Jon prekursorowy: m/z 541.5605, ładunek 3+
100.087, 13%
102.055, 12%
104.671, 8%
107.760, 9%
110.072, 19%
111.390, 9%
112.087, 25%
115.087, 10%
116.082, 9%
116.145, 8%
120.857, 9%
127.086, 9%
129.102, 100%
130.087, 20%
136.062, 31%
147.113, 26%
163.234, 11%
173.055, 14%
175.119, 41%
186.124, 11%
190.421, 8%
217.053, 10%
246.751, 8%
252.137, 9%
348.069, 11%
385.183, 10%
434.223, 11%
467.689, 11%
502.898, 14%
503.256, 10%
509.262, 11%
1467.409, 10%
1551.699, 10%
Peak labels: no ion series assigned
Peptide call: no confident match
Neutral mass: 1621.660 Da

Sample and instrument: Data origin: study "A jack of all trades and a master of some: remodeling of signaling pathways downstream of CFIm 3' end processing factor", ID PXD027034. The sample material stems from Homo sapiens. Sample conditions: material: cultured cells (cell line). Mass spectrometer used: Q Exactive HF.